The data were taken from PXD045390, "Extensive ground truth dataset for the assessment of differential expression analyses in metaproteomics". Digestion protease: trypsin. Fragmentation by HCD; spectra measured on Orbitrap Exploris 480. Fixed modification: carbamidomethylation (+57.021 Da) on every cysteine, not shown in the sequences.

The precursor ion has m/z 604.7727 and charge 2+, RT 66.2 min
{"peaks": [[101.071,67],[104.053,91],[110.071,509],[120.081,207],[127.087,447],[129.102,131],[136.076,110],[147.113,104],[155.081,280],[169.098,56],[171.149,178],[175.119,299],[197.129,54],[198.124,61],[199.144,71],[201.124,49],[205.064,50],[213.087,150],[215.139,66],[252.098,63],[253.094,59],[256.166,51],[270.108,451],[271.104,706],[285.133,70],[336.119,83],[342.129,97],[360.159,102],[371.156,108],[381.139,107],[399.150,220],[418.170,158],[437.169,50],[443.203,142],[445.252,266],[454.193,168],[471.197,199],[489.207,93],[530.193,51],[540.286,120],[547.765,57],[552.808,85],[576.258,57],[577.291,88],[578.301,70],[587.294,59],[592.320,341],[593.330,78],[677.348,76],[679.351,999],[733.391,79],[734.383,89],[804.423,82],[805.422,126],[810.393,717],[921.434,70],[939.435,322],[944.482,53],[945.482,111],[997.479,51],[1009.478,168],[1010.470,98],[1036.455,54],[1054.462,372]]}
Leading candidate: GPDEMSFGNVR
Probability: 0.99
PTMs: none
Chemical formula: C50H77N15O18S
Theoretical neutral mass: 1207.5292 Da
Explained intensity: 54%
Bond coverage: 8 of 10
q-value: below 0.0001
Peak assignments:
175.12	y1
445.25	y4
592.32	y5
679.35	y6
810.39	y7
939.44	y8
1054.46	y9
576.26	y10²⁺
155.08	b2
270.11	b3
399.15	b4
530.19	b5
1036.46	y9-H2O
252.10	b3-H2O
381.14	b4-H2O
127.09	a2
371.16	a4
213.09	PD internal
342.13	PDE internal
104.05	imm(M)
120.08	imm(F)